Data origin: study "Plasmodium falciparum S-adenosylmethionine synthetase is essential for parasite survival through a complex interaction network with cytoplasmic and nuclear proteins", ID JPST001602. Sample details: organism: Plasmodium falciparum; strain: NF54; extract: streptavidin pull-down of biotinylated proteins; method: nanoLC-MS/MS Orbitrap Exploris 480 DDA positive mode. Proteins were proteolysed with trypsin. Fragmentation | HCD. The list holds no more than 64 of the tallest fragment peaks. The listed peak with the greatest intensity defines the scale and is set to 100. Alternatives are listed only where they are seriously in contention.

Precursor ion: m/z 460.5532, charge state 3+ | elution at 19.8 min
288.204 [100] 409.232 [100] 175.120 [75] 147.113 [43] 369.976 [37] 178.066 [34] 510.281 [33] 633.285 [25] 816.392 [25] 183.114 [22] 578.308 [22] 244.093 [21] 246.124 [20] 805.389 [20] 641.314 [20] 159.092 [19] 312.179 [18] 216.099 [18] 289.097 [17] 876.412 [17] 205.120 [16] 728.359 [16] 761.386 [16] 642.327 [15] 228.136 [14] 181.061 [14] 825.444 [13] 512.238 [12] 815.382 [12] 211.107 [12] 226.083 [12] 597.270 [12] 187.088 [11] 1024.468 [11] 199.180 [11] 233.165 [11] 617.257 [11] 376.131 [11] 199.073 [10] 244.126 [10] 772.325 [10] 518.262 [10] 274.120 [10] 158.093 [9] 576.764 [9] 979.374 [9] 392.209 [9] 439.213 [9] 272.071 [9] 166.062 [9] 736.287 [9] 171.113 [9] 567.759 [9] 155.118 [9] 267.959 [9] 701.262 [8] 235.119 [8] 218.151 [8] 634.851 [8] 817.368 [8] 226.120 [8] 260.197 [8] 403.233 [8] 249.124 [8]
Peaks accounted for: [(175.120, "y(1)"), (288.204, "y(2)"), (403.233, "y(3)"), (518.262, "y(4)"), (633.285, "y(5)"), (761.386, "y(6)"), (876.412, "y(7)"), (512.238, "y(8)^2"), (576.764, "y(9)^2"), (228.136, "b(2)"), (158.093, "y(1)-17"), (567.759, "y(9)-18^2"), (211.107, "b(2)-17")]
Hits: {"LNEFDKDDDIR": 0.99}
PTMs: none
Intensity explained: 28%
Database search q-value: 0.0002
Order not shown by the fragments: L1-N2